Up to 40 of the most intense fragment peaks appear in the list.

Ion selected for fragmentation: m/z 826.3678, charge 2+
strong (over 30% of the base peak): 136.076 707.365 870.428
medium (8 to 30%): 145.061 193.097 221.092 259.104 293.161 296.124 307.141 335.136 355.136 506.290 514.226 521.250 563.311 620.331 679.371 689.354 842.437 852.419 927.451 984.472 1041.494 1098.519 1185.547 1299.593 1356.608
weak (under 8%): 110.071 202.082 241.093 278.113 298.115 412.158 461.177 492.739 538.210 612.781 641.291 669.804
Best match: [TMTpro]-GGSGGSYGGGGSGGGYGG
Conf.: 99%
Mods: a TMTpro tag on the N-terminus; Elemental formula: C61[13C]7H99N19[15N]2O27; Calculated mass: 1650.7195 Da; Bond coverage: 12 of 17; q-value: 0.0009; Species: Homo sapiens
Labelled peaks:
| m/z | ion |
|---|---|
| 136.08 | imm(Y) |
| 145.06 | GS internal |
| 193.10 | YG-CO internal |
| 202.08 | GSG internal |
| 221.09 | YG internal |
| 259.10 | GSGG internal |
| 278.11 | y3-H2O |
| 296.12 | y3 |
| 335.14 | y4-H2O |
| 506.29 | b3 |
| 563.31 | b4 |
| 620.33 | b5 |
| 679.37 | a6 |
| 689.35 | b6-H2O |
| 707.37 | b6 |
| 842.44 | a7 |
| 852.42 | b7-H2O |
| 870.43 | b7 |
| 927.45 | b8 |
| 984.47 | b9 |
| 1041.49 | b10 |
| 1098.52 | b11 |
| 1185.55 | b12 |
| 1299.59 | b14 |
| 1356.61 | b15 |

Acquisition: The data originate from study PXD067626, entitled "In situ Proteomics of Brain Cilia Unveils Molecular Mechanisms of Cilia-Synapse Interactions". Organism of origin: Mus musculus. Experimental condition: extract: streptavidin-enriched biotinylated proteins; fraction: fraction 3. Digestion of the proteins employed trypsin. The peptide ions were fragmented by HCD.